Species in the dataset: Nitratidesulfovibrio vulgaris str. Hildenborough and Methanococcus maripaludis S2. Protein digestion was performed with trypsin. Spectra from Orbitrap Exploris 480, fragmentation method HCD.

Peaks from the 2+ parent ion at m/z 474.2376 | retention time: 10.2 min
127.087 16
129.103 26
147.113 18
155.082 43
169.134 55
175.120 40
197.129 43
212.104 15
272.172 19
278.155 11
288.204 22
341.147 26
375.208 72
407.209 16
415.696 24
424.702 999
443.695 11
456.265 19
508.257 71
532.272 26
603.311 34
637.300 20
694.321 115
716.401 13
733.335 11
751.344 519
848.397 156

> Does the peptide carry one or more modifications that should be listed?
No, none.

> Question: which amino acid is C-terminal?
Residue: arginine (R).

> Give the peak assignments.
int PG-CO = 127.087 | int PG = 155.082 | a2 = 169.134 | y1 = 175.120 | b2 = 197.129 | int PGG = 212.104 | int PGGE = 341.147 | y3 = 407.209 | y8-H2O 2+ = 415.696 | y8 2+ = 424.702 | y4 = 508.257 | y5 = 637.300 | y6 = 694.321 | y7-H2O = 733.335 | y7 = 751.344 | y8 = 848.397

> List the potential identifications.
1. VPGGETMTR, probability 99%